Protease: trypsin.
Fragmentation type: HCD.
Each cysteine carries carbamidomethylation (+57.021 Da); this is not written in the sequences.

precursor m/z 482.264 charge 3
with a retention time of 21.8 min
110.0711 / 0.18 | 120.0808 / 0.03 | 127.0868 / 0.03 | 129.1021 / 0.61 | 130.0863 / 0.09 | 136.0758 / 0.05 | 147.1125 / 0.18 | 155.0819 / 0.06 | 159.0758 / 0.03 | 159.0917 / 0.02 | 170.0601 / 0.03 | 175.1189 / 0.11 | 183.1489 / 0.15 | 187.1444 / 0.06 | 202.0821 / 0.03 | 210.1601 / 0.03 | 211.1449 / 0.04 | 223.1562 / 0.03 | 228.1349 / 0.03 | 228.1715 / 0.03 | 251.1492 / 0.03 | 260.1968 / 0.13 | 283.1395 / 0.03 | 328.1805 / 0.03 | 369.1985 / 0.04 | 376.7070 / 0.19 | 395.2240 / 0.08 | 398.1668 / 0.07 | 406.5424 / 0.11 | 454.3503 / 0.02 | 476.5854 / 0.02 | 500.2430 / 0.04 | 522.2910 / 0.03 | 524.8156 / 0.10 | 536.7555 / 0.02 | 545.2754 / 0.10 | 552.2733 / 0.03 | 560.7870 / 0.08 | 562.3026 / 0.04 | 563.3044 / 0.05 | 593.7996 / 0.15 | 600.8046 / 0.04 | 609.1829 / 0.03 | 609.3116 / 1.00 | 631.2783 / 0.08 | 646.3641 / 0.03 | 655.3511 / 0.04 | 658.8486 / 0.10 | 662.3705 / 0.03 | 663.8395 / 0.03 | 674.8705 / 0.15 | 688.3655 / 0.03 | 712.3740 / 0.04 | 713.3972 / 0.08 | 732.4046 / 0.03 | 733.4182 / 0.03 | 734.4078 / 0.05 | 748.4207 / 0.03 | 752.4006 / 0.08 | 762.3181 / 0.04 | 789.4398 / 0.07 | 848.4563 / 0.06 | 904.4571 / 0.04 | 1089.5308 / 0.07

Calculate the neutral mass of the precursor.
Computed: 1443.770 Da. Method: (m/z − 1.00728) × 3.

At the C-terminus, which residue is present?
That is arginine (R).

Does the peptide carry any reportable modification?
The answer is no.

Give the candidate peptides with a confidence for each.
KVPHRDFYNIR [0.99]

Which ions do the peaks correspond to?
110.0711 imm. H
120.0808 imm. F
136.0758 imm. Y
175.1189 y1
210.1601 b2-H2O
211.1449 b2-NH3
228.1715 b2
406.5424 y9³⁺
476.5854 parent-NH3³⁺
552.2733 y8-NH3²⁺
560.7870 y8²⁺
600.8046 y9-NH3²⁺
609.3116 y9²⁺
658.8486 y10²⁺
712.3740 y5
733.4182 b6